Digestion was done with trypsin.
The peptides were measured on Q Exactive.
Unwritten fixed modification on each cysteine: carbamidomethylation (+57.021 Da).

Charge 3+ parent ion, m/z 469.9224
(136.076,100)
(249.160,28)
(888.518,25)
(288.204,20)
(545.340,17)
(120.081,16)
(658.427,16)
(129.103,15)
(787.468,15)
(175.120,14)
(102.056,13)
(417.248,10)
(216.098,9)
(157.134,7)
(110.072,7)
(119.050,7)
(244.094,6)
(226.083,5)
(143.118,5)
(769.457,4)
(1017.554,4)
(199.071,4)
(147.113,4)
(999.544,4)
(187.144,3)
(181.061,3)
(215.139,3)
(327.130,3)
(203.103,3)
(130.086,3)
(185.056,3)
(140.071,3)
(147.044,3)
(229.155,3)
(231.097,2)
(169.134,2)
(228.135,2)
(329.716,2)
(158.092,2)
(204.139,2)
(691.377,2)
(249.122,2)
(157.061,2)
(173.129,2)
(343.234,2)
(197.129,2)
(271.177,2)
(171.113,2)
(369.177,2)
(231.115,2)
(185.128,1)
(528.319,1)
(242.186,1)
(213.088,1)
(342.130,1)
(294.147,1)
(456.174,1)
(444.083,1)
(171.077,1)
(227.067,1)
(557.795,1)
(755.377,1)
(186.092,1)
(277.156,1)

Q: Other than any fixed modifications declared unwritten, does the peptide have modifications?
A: No modifications to list.

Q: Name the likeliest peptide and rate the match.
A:
1. YINETEIKELR (99%)

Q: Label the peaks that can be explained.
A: 102.056: imm E; 136.076: imm Y; 158.092: y1-NH3; 175.120: y1; 203.103: ET-CO internal; 213.088: ET-H2O internal; 216.098: NE-CO internal; 226.083: NE-H2O internal; 228.135: IN internal; 231.097: ET internal; 242.186: IK internal; 244.094: NE internal; 249.160: a2; 271.177: y2-NH3; 277.156: b2; 288.204: y2; 329.716: y5 2+; 417.248: y3; 528.319: y4-NH3; 545.340: y4; 557.795: y9-NH3 2+; 658.427: y5; 769.457: y6-H2O; 787.468: y6; 888.518: y7; 999.544: y8-H2O; 1017.554: y8

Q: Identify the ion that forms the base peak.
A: m/z 136.076 is identified as imm Y, representing the immonium ion of tyrosine.